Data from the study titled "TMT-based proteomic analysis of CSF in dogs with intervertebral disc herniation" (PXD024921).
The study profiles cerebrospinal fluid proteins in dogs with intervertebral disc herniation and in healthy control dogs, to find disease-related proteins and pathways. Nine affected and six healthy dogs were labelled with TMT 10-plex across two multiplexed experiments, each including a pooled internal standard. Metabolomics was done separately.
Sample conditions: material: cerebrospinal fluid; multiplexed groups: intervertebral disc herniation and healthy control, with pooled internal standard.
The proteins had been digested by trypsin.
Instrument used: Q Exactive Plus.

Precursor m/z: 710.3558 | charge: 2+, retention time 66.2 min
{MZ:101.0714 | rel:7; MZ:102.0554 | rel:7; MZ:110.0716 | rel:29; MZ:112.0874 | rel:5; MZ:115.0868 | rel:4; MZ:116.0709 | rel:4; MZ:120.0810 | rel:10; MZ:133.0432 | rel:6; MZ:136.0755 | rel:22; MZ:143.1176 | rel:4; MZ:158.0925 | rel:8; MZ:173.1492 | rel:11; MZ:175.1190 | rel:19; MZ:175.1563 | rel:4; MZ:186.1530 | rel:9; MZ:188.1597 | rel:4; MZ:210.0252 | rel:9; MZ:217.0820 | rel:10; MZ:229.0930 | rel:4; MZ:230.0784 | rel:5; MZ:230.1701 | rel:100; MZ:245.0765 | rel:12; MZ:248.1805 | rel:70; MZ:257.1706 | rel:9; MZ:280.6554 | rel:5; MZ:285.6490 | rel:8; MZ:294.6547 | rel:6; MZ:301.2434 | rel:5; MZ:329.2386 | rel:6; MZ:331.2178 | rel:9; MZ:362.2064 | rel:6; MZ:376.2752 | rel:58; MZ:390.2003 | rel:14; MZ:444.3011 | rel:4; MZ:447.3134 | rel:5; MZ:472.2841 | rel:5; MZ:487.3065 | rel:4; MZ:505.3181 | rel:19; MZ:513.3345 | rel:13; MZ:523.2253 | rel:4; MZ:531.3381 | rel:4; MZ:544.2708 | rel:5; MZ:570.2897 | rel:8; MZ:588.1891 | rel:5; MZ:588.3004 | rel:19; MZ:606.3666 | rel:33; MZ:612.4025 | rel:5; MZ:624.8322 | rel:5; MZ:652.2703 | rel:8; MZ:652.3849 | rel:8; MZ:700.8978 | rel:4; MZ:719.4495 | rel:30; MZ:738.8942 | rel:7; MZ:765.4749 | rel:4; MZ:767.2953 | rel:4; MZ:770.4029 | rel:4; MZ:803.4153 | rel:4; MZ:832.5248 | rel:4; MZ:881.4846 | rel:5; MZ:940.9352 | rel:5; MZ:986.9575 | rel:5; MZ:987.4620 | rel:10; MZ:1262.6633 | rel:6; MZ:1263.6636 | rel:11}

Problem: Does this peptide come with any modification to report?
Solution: Yes - a TMT 6/10/11-plex tag on K10.

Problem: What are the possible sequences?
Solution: DEDNNLLTEK(+229.16) (90%)

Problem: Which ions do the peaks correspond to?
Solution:
imm. E 102.0554
a2 217.0820
whole tag 230.1701
b2 245.0765
y1 376.2752
y2-18 487.3065
y2 505.3181
b5 588.1891
y3 606.3666
y4 719.4495